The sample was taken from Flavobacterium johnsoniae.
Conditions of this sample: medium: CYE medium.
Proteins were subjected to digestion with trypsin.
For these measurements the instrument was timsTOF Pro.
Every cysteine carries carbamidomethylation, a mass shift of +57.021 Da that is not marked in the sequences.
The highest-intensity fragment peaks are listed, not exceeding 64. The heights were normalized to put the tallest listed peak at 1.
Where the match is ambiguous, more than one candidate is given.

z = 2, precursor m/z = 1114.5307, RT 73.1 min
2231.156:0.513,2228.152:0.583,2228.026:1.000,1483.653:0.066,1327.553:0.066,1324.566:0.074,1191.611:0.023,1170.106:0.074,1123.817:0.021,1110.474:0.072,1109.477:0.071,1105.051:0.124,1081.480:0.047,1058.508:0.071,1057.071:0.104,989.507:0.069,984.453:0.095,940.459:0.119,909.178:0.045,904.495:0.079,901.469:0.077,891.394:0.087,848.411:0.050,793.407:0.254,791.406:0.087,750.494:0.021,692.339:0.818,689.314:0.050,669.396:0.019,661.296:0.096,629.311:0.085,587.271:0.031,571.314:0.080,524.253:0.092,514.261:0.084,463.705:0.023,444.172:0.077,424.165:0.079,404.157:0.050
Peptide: TDTGSNIADYANTIVPTGDFR
Match confidence: strong
Alternative assignments: none
Modified residues: none
Elemental formula: C95H146N26O36
Mass error: +3.4 ppm
Matched intensity: 25%
Observed mass: 2227.047 Da
Order not shown by the fragments: T1-I7, A8-A11, N12-T13, P16-R21
Labelled peaks:
y6: 692.339
y7: 791.406
y8: 904.495
b7: 689.314
b11: 1109.477
b13: 1324.566
b5-H2O: 444.172
a11: 1081.480
b11 isotope: 1110.474